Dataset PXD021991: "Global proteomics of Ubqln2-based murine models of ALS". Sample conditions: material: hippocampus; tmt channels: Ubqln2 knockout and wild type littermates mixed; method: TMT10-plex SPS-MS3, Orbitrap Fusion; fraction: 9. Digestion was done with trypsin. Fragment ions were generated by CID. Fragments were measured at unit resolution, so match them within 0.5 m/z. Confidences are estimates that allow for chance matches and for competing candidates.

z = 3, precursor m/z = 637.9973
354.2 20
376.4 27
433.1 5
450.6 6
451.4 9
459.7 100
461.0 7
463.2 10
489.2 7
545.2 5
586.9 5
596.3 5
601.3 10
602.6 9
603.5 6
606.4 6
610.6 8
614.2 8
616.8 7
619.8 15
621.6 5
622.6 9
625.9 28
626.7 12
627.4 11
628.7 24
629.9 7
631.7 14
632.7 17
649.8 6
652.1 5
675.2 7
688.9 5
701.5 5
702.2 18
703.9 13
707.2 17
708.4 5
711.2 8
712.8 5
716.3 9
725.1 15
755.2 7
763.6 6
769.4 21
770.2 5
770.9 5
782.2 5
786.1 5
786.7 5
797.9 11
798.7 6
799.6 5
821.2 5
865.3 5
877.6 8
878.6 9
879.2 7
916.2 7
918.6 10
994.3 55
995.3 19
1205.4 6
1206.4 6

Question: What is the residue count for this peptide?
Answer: 12 residues.

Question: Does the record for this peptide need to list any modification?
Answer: Yes, it carries a TMT 6/10/11-plex tag on the N-terminus and a TMT 6/10/11-plex tag on K12.

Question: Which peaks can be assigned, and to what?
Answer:
354.2 → y4^2
376.4 → y1
459.7 → y6^2
463.2 → y2
702.2 → b4
707.2 → y4
716.3 → b10-H2O^2
725.1 → b10^2
769.4 → b11^2
865.3 → b5
918.6 → y6
994.3 → b6
995.3 → b6 isotope
1205.4 → b8
1206.4 → b8 isotope

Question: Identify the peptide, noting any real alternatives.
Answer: {"[TMT6plex]-DEEVYEPNPFSK[TMT6plex]": "almost certain, 99%"}

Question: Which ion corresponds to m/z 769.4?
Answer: mz=769.4; ion=b11^2; description=the first 11 residues (DEEVYEPNPFS), charge 2+